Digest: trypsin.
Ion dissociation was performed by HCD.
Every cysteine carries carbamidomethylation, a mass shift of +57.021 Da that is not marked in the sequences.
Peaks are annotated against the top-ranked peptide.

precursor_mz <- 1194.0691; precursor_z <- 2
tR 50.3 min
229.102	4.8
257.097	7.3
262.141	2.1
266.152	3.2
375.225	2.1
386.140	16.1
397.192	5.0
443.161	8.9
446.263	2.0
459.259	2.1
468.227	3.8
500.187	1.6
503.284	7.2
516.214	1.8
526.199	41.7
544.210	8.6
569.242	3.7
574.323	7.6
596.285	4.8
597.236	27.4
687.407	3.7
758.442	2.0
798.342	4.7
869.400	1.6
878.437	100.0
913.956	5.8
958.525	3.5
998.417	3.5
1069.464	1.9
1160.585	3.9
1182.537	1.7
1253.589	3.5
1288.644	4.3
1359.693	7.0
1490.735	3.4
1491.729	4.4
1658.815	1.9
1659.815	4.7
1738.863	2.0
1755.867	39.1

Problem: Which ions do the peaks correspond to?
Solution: 262.141 -> y2, 266.152 -> internal-APP, 375.225 -> y3, 397.192 -> internal-PPAM, 446.263 -> y4, 468.227 -> internal-PPAMA, 503.284 -> y5, 574.323 -> y6, 596.285 -> internal-PPAMAQ, 687.407 -> y7, 758.442 -> y8, 878.437 -> y18++, 913.956 -> y19++, 958.525 -> y10, 1160.585 -> y12, 1288.644 -> y13, 1359.693 -> y14, 1490.735 -> y15, 1491.729 -> y15 isotope, 1658.815 -> y17, 1755.867 -> y18

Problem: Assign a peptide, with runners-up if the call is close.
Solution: CLEGTAPPAMAQSDAEALAGALDK
How sure: 99%

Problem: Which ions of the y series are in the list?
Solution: y2, y3, y4, y5, y6, y7, y8, y10, y12, y13, y14, y15, y17, y18 and y19.

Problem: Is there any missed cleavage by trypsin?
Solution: No, none.

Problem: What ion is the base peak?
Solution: The signal at m/z 878.437 corresponds to y18++, namely the last 18 residues (PPAMAQSDAEALAGALDK), charge 2+.